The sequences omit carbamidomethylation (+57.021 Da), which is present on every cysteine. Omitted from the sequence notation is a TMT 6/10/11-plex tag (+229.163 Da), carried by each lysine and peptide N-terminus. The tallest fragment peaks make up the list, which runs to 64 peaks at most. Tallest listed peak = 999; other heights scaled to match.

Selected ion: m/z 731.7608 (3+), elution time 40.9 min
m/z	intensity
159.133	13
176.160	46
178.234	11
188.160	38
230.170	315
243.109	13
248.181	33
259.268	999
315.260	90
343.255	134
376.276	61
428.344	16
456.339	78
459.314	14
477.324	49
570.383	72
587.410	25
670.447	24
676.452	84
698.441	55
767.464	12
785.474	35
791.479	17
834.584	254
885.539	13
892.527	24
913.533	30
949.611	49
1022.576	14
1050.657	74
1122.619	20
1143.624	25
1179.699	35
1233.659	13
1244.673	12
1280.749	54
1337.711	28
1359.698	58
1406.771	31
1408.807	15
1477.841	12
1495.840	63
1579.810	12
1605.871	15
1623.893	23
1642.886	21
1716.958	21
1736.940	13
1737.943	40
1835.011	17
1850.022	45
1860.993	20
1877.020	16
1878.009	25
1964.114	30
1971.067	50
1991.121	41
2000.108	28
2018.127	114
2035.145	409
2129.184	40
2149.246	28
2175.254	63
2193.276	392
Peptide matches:
- LLNQSQTETDKTK - 0.99
Modified residues: only the fixed ones | Molecular formula: C86[13C]12H168N21[15N]3O31 | Calculated mass: 2192.2621 Da | Precursor error: -0.7 ppm | Bonds covered: 12 of 12 | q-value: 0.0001 | Protein match: Oligopeptide-binding protein OppA (oppA, P24141) | Location: 480-492 | Observed mass: 2192.261 Da
Explained peaks:
159.133	13	none
176.160	46	none
178.234	11	none
188.160	38	none
230.170	315	cleaved tag
243.109	13	none
248.181	33	none
259.268	999	none
315.260	90	a(1)
343.255	134	b(1)
376.276	61	y(1)
428.344	16	a(2)
456.339	78	b(2)
459.314	14	y(2)-H2O
477.324	49	y(2)
570.383	72	b(3)
587.410	25	none
670.447	24	a(4)
676.452	84	none
698.441	55	b(4)
767.464	12	b(5)-H2O
785.474	35	b(5)
791.479	17	none
834.584	254	y(3)
885.539	13	a(6)
892.527	24	none
913.533	30	b(6)
949.611	49	y(4)
1022.576	14	none
1050.657	74	y(5)
1122.619	20	none
1143.624	25	b(8)
1179.699	35	y(6)
1233.659	13	none
1244.673	12	b(9)
1280.749	54	y(7)
1337.711	28	none
1359.698	58	b(10)
1406.771	31	none
1408.807	15	y(8)
1477.841	12	y(9)-H2O
1495.840	63	y(9)
1579.810	12	none
1605.871	15	none
1623.893	23	y(10)
1642.886	21	none
1716.958	21	b(11)
1736.940	13	none
1737.943	40	y(11)
1835.011	17	none
1850.022	45	none
1860.993	20	none
1877.020	16	none
1878.009	25	none
1964.114	30	none
1971.067	50	none
1991.121	41	none
2000.108	28	none
2018.127	114	none
2035.145	409	none
2129.184	40	none
2149.246	28	none
2175.254	63	none
2193.276	392	precursor

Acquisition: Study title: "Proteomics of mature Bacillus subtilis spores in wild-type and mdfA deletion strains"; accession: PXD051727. This one is from Bacillus subtilis PY79. Sample conditions: strain: PY79; material: mature spores; extract: high pH reversed-phase peptide fraction; fraction: 5. Protein cleavage by trypsin. For these measurements the instrument was Orbitrap Fusion.